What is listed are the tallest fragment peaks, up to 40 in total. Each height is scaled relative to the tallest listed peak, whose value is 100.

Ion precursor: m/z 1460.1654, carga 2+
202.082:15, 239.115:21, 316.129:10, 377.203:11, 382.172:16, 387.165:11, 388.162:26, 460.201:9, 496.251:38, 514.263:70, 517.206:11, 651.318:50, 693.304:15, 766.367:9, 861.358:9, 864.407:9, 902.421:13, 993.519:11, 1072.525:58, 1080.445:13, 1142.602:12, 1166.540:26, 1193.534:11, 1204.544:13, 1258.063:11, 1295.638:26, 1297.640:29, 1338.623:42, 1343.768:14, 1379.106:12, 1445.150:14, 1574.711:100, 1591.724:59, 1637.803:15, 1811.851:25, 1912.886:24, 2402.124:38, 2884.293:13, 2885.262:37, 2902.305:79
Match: SNWEAGNTFTC[Propionamide]SVLHEGLHNHHTEK, probability 0.90
Modifications: propionamide on C11
Precursor error: +0.3 ppm
Bond coverage: 13 of 24
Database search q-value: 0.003
Order not shown by the fragments: S1-N2, G6-F9, S12-L14, H15-E16, G17-L18, H19-N20, T23-K25
Peak annotations:
ion	m/z
b2	202.082
int(HT)	239.115
int(WE)	316.129
y3	377.203
int(WEA)	387.165
b3	388.162
y4-H2O	496.251
y4	514.263
b4	517.206
y5	651.318
y7	902.421
y9	1072.525
y20^2+	1166.540
y21-NH3^2+	1193.534
y22-NH3^2+	1258.063
y11	1338.623
y14	1637.803
y15	1811.851
y16	1912.886

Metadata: Digestion: trypsin. The mass spectrometer used for acquisition was Q Exactive.